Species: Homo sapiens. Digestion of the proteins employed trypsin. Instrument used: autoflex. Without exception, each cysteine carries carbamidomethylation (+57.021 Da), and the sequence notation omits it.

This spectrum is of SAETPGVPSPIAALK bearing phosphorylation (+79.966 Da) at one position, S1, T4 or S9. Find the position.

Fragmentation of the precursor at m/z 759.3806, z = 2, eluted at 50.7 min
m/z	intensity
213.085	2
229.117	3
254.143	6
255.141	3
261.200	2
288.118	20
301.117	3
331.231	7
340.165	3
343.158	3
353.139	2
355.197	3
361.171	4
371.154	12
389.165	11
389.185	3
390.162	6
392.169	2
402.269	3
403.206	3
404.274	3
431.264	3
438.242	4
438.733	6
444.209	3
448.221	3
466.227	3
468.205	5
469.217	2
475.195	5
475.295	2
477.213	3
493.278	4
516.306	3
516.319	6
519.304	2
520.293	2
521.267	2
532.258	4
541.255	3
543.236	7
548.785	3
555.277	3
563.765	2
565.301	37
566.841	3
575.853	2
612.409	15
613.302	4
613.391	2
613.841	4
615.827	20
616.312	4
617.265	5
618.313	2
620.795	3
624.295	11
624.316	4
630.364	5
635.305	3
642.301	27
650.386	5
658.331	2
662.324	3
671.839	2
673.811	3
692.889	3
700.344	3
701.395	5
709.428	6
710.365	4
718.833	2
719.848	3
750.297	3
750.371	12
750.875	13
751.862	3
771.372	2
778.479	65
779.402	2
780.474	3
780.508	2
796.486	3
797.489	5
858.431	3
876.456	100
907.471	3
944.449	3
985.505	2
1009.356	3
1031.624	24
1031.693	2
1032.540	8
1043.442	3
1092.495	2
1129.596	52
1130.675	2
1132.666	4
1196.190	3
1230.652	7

Localization to S9 is in line with y11^2+ at 565.301, y8 at 876.456 and y11 at 1129.596; localization to T4 is not. The ion evidence from y11^2+ at 565.301, y8 at 876.456 and y11 at 1129.596 matches a modified S9 and not a modification on S1. The modification sits at S9, so the peptide is SAETPGVPS[Phospho]PIAALK.

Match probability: 0.99
Identified fragments: 876.456 -> y8 | 778.479 -> y8-H3PO4 | 1129.596 -> y11 | 565.301 -> y11^2+ | 642.301 -> b7 | 1031.624 -> y11-H3PO4 | 615.827 -> y12^2+ | 288.118 -> b3 | 612.409 -> y6 | 750.875 -> precursor-NH3^2+ | 371.154 -> b4-H2O | 750.371 -> precursor-H2O^2+ | 624.295 -> b7-H2O | 389.165 -> b4 | 1032.540 -> y10 | 543.236 -> b6 | 1230.652 -> y12 | 331.231 -> y3 | 516.319 -> y11-H3PO4^2+ | 438.733 -> y8^2+ | 617.265 -> internal-PS[Phospho]PIAA | 475.195 -> internal-PS[Phospho]PI | 468.205 -> b5-H2O | 361.171 -> a4 | 1132.666 -> y12-H3PO4 | 566.841 -> y12-H3PO4^2+ | 355.197 -> internal-TPGV | 402.269 -> y4 | 779.402 -> y7 | 671.839 -> y13-NH3^2+